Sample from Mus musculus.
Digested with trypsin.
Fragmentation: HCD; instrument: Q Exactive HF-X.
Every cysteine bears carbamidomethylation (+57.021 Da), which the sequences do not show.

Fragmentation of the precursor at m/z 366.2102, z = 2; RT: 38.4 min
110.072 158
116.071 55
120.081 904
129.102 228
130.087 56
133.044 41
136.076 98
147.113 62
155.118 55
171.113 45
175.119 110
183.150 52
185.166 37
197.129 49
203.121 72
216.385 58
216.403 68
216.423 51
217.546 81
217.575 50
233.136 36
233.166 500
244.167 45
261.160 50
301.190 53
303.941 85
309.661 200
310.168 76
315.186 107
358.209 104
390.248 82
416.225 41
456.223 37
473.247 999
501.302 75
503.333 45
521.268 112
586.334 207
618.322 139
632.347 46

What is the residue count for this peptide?
Residues: 7.

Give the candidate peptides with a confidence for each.
LPYGPGK
Match confidence: 99%

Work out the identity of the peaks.
- 129.102: y1-H2O
- 130.087: y1-NH3
- 136.076: imm. Y
- 147.113: y1
- 183.150: a2
- 301.190: y3
- 309.661: y6 2+
- 358.209: y4
- 521.268: y5
- 618.322: y6